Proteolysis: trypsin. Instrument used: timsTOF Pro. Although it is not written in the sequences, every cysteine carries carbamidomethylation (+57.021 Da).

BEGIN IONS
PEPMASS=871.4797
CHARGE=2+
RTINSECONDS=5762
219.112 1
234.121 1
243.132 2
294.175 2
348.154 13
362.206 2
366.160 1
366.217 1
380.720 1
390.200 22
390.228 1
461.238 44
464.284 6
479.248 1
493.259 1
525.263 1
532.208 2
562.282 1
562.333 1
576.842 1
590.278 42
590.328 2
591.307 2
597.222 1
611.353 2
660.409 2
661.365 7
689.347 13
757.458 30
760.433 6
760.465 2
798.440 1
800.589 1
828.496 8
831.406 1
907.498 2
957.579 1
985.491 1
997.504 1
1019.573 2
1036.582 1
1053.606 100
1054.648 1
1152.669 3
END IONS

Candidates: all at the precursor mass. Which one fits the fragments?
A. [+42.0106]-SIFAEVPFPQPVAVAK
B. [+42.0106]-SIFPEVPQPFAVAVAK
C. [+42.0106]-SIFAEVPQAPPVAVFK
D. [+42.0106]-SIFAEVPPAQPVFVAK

C, namely [+42.0106]-SIFAEVPQAPPVAVFK.

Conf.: very high
Marked peaks:
y4: 464.284
y6: 660.409
y7: 757.458
y8: 828.496
y10: 1053.606
y11: 1152.669
y11(2+): 576.842
b2: 243.132
b3: 390.200
b4: 461.238
b5: 590.278
b6: 689.347
b9: 985.491
y10-NH3: 1036.582
y15-NH3(2+): 798.440
a3: 362.206
a5: 562.282
internal FA: 219.112
internal FAE: 348.154
internal PQAPPV: 590.328
internal PPVAVF: 611.353